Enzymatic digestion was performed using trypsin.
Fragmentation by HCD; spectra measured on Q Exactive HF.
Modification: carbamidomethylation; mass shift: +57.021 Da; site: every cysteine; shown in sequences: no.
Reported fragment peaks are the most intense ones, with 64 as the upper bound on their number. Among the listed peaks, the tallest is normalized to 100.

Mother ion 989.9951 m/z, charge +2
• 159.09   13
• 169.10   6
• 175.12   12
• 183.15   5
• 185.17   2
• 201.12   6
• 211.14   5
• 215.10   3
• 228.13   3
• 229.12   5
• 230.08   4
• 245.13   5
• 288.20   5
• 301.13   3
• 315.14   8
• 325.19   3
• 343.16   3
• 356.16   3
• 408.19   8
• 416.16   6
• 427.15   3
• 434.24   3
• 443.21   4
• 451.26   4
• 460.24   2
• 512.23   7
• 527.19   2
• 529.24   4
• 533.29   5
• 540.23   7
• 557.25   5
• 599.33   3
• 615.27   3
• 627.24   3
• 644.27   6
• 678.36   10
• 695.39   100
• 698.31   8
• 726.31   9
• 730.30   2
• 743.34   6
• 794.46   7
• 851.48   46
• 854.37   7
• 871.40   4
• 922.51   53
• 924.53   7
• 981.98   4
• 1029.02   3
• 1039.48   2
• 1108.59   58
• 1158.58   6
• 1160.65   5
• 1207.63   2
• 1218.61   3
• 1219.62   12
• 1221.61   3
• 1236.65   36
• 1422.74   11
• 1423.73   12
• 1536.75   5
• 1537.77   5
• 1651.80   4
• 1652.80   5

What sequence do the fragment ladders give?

Neutral mass 1977.976 Da (precursor m/z 989.9951, 2+).

From the C-terminus, the y series, with water plus one proton (19.018) as its origin:
y1 175.12: +156.10 = R
y2 288.20: +113.08 = L/I
y3 451.26: +163.06 = Y
y5 695.39: +244.13 = a mass that would fit F + P, or L/I + M
y6 794.46: +99.07 = V
y7 851.48: +57.02 = G
y8 922.51: +71.03 = A
y9 1108.59: +186.08 = W
y10 1236.65: +128.06 = Q
y11 1422.74: +186.09 = W
y13 1651.80: +229.06 = a mass that would fit D + N
How far from the last y ion to MH+? 327.18 = an unassigned stretch

b series, read from the N-terminus, beginning at a proton (1.007):
b2 215.10: +214.09 = a mass that would fit D + V
b4 443.21: +228.11 = a mass that would fit D + L/I, or E + V, or M + P
b5 557.25: +114.04 = N
b6 743.34: +186.09 = W
b7 871.40: +128.06 = Q

Joining the ladders at b 215.10 and y 1651.80: 113.09 = L/I
Joining the ladders at b 443.21 and y 1651.80: 115.02 = D

That gives [214.09]LDNWQWAGV[244.13]YLR; these steps do not settle the rest. Any L could be I.

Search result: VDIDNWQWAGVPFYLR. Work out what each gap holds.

214.09 = VD (calculated 214.095)
244.13 = PF (calculated 244.121)
Its calculated mass is 1977.974 Da, and the precursor gives 1977.976.

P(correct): 0.99
Peaks accounted for:
m/z 159.09: imm W
m/z 175.12: y1
m/z 201.12: int. DI-CO
m/z 215.10: b2
m/z 228.13: int. AGV
m/z 229.12: int. DI
m/z 230.08: int. DN
m/z 245.13: int. PF
m/z 288.20: y2
m/z 301.13: int. NW
m/z 315.14: int. WQ
m/z 325.19: int. AGVP
m/z 343.16: int. IDN
m/z 408.19: int. PFY
m/z 416.16: int. DNW
m/z 434.24: y3-NH3
m/z 443.21: b4
m/z 451.26: y3
m/z 540.23: b5-NH3
m/z 557.25: b5
m/z 615.27: int. NWQW
m/z 678.36: y5-NH3
m/z 695.39: y5
m/z 726.31: b6-NH3
m/z 743.34: b6
m/z 794.46: y6
m/z 851.48: y7
m/z 854.37: b7-NH3
m/z 871.40: b7
m/z 922.51: y8
m/z 1108.59: y9
m/z 1219.62: y10-NH3
m/z 1236.65: y10
m/z 1422.74: y11
m/z 1651.80: y13
m/z 1652.80: y13 isotope